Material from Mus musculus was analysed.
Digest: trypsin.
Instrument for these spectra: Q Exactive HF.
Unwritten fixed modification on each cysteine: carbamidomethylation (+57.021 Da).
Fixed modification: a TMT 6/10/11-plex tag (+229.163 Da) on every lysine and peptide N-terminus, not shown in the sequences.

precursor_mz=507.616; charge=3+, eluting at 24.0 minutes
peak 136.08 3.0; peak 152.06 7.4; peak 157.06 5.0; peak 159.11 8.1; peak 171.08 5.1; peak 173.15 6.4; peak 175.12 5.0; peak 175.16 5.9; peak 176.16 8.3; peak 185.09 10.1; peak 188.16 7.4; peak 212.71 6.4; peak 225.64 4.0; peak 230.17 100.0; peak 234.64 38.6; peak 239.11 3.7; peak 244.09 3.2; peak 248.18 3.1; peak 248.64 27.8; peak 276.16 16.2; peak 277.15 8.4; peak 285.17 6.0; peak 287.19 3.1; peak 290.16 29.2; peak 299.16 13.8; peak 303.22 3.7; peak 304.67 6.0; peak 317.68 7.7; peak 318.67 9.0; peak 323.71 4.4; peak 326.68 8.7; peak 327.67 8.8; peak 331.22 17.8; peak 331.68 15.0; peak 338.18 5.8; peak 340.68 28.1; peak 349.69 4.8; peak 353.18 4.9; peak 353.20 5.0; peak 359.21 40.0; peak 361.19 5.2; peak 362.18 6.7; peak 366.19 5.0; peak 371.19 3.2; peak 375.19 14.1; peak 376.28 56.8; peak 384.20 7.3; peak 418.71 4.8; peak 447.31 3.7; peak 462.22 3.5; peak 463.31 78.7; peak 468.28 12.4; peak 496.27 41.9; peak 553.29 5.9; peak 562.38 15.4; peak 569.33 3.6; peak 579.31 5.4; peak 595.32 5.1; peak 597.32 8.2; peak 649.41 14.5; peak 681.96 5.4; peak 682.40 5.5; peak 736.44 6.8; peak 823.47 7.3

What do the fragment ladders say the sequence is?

Precursor: m/z 507.616; charge: 3+; neutral mass: 1519.826 Da.

The y-ion series, read from the C-terminus, with a start of 19.018 (water plus a proton):
y1 376.28: +357.26 = K(+229.16)
y2 463.31: +87.03 = S
y3 562.38: +99.07 = V
y4 649.41: +87.03 = S
y5 736.44: +87.03 = S
y6 823.47: +87.03 = S
From the last y ion to the intact peptide (MH+): 697.36 = a gap, left open

For the b series, read from the N-terminus and start from a proton (1.007):
b1 359.21: +358.20 = E with the terminal +229.16
b2 496.27: +137.06 = H
b3 597.32: +101.05 = T

b 597.32 plus y 823.47 differs from the neutral mass plus two protons by 101.05 = T

The match is EHTTSSSVSK (calculated mass 1519.825 Da).

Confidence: 99%
Identified fragments: y1 +K = 376.28, y2 +S = 463.31, y3 +V = 562.38, y4 +S = 649.41, y5 +S = 736.44, y6 +S = 823.47, b1 +E = 359.21, b2 +H = 496.27, b2++ = 248.64, b3 +T = 597.32, b3++ = 299.16, b4++ +T = 349.69, b3-H2O = 579.31, b3-H2O++ = 290.16, b4-H2O++ = 340.68, b5-H2O++ = 384.20, a1 = 331.22, a2 = 468.28, a3 = 569.33, int. HT = 239.11, whole tag = 230.17